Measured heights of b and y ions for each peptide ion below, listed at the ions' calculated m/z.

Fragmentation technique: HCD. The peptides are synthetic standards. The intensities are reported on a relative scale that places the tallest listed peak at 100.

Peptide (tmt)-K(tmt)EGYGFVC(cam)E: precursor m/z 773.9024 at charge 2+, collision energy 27
148.06 2 y(1)
308.09 59 y(2)
407.16 9 y(3)
468.78 11 b(4)^2+
497.29 22 b(5)^2+
554.23 1 y(4)
570.83 97 b(6)^2+
587.43 8 b(1)
611.25 1 y(5)
620.36 100 b(7)^2+
700.38 61 b(8)^2+
716.47 7 b(2)
831.33 1 y(7)
936.56 4 b(4)
993.58 6 b(5)
1140.65 15 b(6)
1239.71 15 b(7)

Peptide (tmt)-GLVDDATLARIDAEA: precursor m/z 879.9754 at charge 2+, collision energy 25
287.19 4 b(1)
400.28 9 b(2)
499.34 9 b(3)
614.37 33 b(4)
621.36 10 b(10)^2+
674.35 3 y(6)
677.90 5 b(11)^2+
729.40 41 b(5)
735.41 100 b(12)^2+
745.38 3 y(7)
770.93 9 b(13)^2+
800.44 6 b(6)
835.45 48 b(14)^2+
858.47 10 y(8)
901.48 4 b(7)
959.52 3 y(9)
1014.57 4 b(8)
1030.55 35 y(10)
1085.60 3 b(9)
1145.58 22 y(11)
1260.61 5 y(12)
1359.68 5 y(13)

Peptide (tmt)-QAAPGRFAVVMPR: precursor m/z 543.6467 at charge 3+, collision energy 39
120.08 47 Imm-F
175.12 90 y(1)
272.17 27 y(2)
358.23 33 b(1)
403.21 20 y(3)
405.74 50 b(6)^2+
429.27 53 b(2)
479.28 10 b(7)^2+
500.30 100 b(3)
502.28 47 y(4)
514.80 27 b(8)^2+
564.33 83 b(9)^2+
565.32 27 y(10)^2+
600.84 13 y(11)^2+
601.35 50 y(5)
613.86 73 b(10)^2+
636.36 33 y(12)^2+
654.38 17 b(5)
672.39 80 y(6)
679.38 50 b(11)^2+
727.91 17 b(12)^2+
819.45 40 y(7)

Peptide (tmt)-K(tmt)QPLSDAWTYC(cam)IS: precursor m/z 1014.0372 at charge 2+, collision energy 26
219.13 1 y(2)
379.16 11 y(3)
542.23 4 y(4)
564.34 26 b(6)^2+
587.43 6 b(1)
599.86 12 b(7)^2+
643.28 2 y(5)
692.90 27 b(8)^2+
715.49 12 b(2)
743.43 45 b(9)^2+
824.96 35 b(10)^2+
829.35 2 y(6)
900.39 2 y(7)
904.97 100 b(11)^2+
925.62 5 b(4)
961.52 59 b(12)^2+
1012.66 3 b(5)
1127.68 9 b(6)
1198.72 7 b(7)
1312.59 2 y(11)
1384.80 7 b(8)
1485.85 4 b(9)
1648.91 3 b(10)

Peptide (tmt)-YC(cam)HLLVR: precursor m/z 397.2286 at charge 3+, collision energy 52
175.12 100 y(1)
274.19 18 y(2)
387.27 18 y(3)
393.23 55 b(1)
500.36 6 y(4)
553.26 9 b(2)

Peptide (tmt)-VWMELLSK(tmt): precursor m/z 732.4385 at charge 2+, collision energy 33
329.24 100 b(1)
376.28 23 y(1)
463.31 44 y(2)
515.32 32 b(2)
576.39 31 y(3)
646.36 20 b(3)
689.48 27 y(4)
775.40 30 b(4)
818.52 21 y(5)
888.49 18 b(5)
949.56 16 y(6)
1001.57 13 b(6)
1088.60 4 b(7)
1135.64 30 y(7)

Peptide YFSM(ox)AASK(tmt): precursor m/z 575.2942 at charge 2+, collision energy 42
311.14 20 b(2)
376.28 41 y(1)
398.17 9 b(3)
463.31 100 y(2)
534.34 82 y(3)
605.38 87 y(4)
752.42 3 y(5)
839.45 4 y(6)

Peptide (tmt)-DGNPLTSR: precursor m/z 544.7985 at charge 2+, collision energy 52
175.12 36 y(1)
262.15 9 y(2)
345.20 20 b(1)
363.20 6 y(3)
402.22 20 b(2)
476.28 1 y(4)
516.26 100 b(3)
573.34 8 y(5)
613.31 6 b(4)
726.40 4 b(5)
744.40 12 y(7)

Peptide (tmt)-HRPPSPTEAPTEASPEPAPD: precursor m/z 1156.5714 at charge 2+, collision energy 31
231.10 90 y(2)
302.13 6 y(3)
367.23 10 b(1)
399.19 40 y(4)
523.33 19 b(2)
625.28 31 y(6)
712.31 12 y(7)
765.40 20 b(12)^2+
800.92 18 b(13)^2+
804.47 5 b(5)
844.43 37 b(14)^2+
957.48 100 b(16)^2+
1006.01 23 b(17)^2+
1041.53 94 b(18)^2+
1110.49 5 y(11)
1131.61 11 b(8)
1202.65 13 b(9)
1529.79 9 b(12)
1600.83 8 b(13)
1687.86 14 b(14)
1913.96 7 b(16)

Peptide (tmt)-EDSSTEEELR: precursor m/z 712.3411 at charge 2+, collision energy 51
175.12 100 y(1)
288.20 54 y(2)
359.21 25 b(1)
417.25 9 y(3)
474.24 58 b(2)
546.29 9 y(4)
561.27 22 b(3)
648.30 25 b(4)
675.33 3 y(5)
749.35 15 b(5)
863.41 2 y(7)
878.39 14 b(6)
950.44 6 y(8)
1007.44 4 b(7)

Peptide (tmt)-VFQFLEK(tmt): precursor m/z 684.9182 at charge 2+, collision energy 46
329.24 100 b(1)
376.28 69 y(1)
476.31 58 b(2)
505.32 32 y(2)
604.37 65 b(3)
618.40 22 y(3)
751.43 26 b(4)
765.47 18 y(4)
864.52 8 b(5)
893.53 5 y(5)
993.56 3 b(6)
1040.60 7 y(6)

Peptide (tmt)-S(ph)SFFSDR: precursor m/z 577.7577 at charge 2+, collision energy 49
175.12 100 y(1)
290.15 6 y(2)
377.18 7 y(3)
397.17 4 b(1)
484.20 1 b(2)
524.25 6 y(4)
631.27 2 b(3)
671.31 2 y(5)
758.35 2 y(6)

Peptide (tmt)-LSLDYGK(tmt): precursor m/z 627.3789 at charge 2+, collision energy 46
343.25 86 b(1)
376.28 36 y(1)
430.29 91 b(2)
433.30 57 y(2)
543.37 18 b(3)
596.36 60 y(3)
658.40 100 b(4)
711.39 24 y(4)
821.46 6 b(5)
824.47 5 y(5)
911.50 12 y(6)